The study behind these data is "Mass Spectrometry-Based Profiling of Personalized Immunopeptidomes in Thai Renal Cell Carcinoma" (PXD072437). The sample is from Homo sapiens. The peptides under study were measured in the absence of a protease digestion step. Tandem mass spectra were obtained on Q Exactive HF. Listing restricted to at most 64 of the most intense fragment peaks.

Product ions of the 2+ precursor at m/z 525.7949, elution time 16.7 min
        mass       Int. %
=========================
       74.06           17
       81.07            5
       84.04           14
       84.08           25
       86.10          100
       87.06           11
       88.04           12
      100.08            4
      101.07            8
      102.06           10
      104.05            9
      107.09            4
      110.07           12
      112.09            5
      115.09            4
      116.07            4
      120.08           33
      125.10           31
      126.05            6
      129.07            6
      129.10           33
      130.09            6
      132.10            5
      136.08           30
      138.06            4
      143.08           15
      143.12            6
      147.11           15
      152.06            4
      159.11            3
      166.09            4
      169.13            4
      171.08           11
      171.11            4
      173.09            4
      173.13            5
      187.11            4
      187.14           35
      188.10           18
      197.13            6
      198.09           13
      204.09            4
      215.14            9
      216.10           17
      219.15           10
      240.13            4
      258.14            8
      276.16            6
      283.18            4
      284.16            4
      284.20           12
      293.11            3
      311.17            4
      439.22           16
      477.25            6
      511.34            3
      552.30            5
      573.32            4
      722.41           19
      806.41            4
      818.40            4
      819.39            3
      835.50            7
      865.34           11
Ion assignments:
y1+ +K 147.11
y2+ +E 276.16
y3+ +Y 439.22
y4+ +I 552.30
y6+ +GL 722.41
y7+ +I 835.50
b2+ +NT 216.10
y1-H2O+ 129.10
y1-NH3+ 130.09
y2-H2O+ 258.14
b2-H2O+ 198.09
b3-H2O+ 311.17
a1+ 87.06
a2+ 188.10
int(IGL) 284.20
T immonium 74.06
E-H2O immonium 84.04
K-NH3 immonium 84.08
L/I immonium 86.10
E immonium 102.06
Y immonium 136.08
Interpretation: NTIGLIYEK (99%)
Calculated mass: 1049.5757 Da
Precursor error: -0.4 ppm
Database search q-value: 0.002
Protein match: Serine/threonine-protein kinase TBK1 (TBK1, Q9UHD2)
Organism: Homo sapiens